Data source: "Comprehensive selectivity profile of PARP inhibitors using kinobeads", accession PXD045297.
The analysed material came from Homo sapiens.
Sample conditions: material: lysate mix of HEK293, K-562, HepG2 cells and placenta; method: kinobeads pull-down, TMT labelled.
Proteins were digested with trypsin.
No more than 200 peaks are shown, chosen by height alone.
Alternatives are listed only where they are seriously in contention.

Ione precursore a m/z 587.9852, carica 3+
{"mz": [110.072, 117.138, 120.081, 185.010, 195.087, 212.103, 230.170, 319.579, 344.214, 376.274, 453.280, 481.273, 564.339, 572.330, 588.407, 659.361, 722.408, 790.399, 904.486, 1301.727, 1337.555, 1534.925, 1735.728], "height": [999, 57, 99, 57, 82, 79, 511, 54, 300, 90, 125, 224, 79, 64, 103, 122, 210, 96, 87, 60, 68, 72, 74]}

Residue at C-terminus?
Residue: lysine (K).

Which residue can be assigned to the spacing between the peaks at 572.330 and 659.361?
A residue mass of 87.032, that of serine (S), matches the observed gap of 87.031.

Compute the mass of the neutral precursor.
Multiplying (m/z − 1.00728) by 3 gives a neutral mass of 1760.934 Da.

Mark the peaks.
376.274 -> y1 +K(tmt) | 564.339 -> y3 +GM | 722.408 -> y5 +GT | 344.214 -> b1 +(tmt)-N | 572.330 -> b3 +LD | 659.361 -> b4 +S | 790.399 -> b5 +M | 195.087 -> int(HG) | 110.072 -> imm H | 230.170 -> intact tag

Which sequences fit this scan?
1) (tmt)-NLDSMLHGTGMK(tmt), almost certain

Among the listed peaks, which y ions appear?
y1, y3 and y5.

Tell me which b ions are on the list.
b1, b3, b4 and b5.

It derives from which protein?
Bone morphogenetic protein receptor type-1A (BMPR1A, P36894), residues 25 to 36.

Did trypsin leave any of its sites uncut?
The peptide contains none.